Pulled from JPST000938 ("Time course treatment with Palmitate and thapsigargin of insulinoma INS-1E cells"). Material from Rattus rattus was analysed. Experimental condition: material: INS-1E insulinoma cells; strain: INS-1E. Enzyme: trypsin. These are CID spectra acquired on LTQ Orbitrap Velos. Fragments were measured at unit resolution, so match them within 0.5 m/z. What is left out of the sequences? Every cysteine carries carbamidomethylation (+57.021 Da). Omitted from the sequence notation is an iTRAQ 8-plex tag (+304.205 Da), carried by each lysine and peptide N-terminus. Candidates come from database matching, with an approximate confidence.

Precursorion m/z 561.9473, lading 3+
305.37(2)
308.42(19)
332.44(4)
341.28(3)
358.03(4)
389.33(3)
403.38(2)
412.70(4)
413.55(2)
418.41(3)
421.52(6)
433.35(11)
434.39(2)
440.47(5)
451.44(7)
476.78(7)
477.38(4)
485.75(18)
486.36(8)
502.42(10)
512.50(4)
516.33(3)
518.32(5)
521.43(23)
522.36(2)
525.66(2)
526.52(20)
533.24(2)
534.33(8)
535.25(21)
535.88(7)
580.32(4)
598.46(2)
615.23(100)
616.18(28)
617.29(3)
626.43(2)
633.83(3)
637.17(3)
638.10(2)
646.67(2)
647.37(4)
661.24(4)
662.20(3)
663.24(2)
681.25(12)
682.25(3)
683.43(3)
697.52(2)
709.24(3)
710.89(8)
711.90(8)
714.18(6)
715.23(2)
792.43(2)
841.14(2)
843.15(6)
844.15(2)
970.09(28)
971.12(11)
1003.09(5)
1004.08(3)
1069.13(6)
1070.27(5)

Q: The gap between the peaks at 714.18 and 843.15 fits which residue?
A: Taking the difference yields 128.97, in agreement with glutamate (E), residue mass 129.04.

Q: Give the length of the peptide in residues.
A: Its length is 11 residues.

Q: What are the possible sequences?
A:
1. QTFCEVPDLDR (0.99)

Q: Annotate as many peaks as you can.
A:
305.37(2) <?>
308.42(19) <y5 2+>
332.44(4) <?>
341.28(3) <?>
358.03(4) <?>
389.33(3) <?>
403.38(2) <?>
412.70(4) <?>
413.55(2) <?>
418.41(3) <?>
421.52(6) <?>
433.35(11) <b1>
434.39(2) <b1 iso1>
440.47(5) <?>
451.44(7) <?>
476.78(7) <?>
477.38(4) <?>
485.75(18) <b5 2+>
486.36(8) <?>
502.42(10) <y8 2+>
512.50(4) <?>
516.33(3) <?>
518.32(5) <?>
521.43(23) <?>
522.36(2) <?>
525.66(2) <?>
526.52(20) <b6-H2O 2+ or b6-NH3 2+>
533.24(2) <?>
534.33(8) <b2>
535.25(21) <b6 2+>
535.88(7) <?>
580.32(4) <?>
598.46(2) <?>
615.23(100) <y5>
616.18(28) <y5 iso1>
617.29(3) <?>
626.43(2) <?>
633.83(3) <?>
637.17(3) <?>
638.10(2) <?>
646.67(2) <?>
647.37(4) <?>
661.24(4) <?>
662.20(3) <?>
663.24(2) <?>
681.25(12) <b3>
682.25(3) <b3 iso1>
683.43(3) <?>
697.52(2) <?>
709.24(3) <?>
710.89(8) <?>
711.90(8) <?>
714.18(6) <y6>
715.23(2) <y6 iso1>
792.43(2) <?>
841.14(2) <b4>
843.15(6) <y7>
844.15(2) <y7 iso1>
970.09(28) <b5>
971.12(11) <b5 iso1>
1003.09(5) <?>
1004.08(3) <?>
1069.13(6) <?>
1070.27(5) <?>

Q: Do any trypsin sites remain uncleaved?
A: None.

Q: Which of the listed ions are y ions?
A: y5, y6, y7 and y8.